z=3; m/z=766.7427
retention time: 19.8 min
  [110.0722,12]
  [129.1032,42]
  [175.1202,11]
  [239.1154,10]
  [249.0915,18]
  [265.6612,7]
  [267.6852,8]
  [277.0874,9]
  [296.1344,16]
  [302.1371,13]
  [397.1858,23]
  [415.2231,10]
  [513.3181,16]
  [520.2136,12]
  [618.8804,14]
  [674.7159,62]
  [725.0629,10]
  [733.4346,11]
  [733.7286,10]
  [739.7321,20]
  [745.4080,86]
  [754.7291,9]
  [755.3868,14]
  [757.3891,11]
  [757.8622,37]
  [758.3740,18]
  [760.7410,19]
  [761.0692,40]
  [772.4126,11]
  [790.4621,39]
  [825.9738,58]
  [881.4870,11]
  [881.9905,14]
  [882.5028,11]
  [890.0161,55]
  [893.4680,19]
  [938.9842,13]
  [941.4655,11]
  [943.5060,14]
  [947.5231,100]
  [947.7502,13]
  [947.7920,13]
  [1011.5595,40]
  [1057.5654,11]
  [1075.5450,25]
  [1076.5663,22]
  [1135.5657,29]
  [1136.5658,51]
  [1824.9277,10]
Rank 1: M(ox)EKDQANTQLNRLQVPAGIR
Estimated confidence: 0.90
Formula: C95H164N32O32S; Error: +6.6 ppm; Share of listed intensity explained: 56%; Backbone bonds with an ion: 9 of 19; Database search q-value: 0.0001; Protein: Histidine biosynthesis bifunctional protein HisIE (hisI, A0A8S0WQ58); Position in protein: 1-20; Organism: Acididesulfobacillus acetoxydans; Observed mass: 2297.206 Da
Matched peaks: 175.1202 (y1), 249.0915 (a2), 277.0874 (b2), 513.3181 (y5), 520.2136 (b4), 618.8804 (y11²⁺), 674.7159 (y18³⁺), 733.4346 (y13²⁺), 745.4080 (prec-CH4SO³⁺), 760.7410 (prec-H2O³⁺), 761.0692 (prec-NH3³⁺), 790.4621 (y14²⁺), 825.9738 (y15²⁺), 881.4870 (y16-NH3²⁺), 881.9905 (y16-NH3²⁺ M+1), 890.0161 (y16²⁺), 893.4680 (b15²⁺), 947.5231 (y17²⁺), 1011.5595 (y18²⁺)

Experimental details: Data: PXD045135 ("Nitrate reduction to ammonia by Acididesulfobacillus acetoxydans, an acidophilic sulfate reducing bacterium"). The sample derives from Acididesulfobacillus acetoxydans. The sample: strain: DSM 29876; material: cells; medium: anoxic basal medium with glycerol and yeast extract; time: mid-exponential phase; treatment: sulfate as electron acceptor (20 mM sulfate). The digest was prepared with trypsin. Tandem mass spectra were obtained on Orbitrap Exploris 480 by means of HCD fragmentation.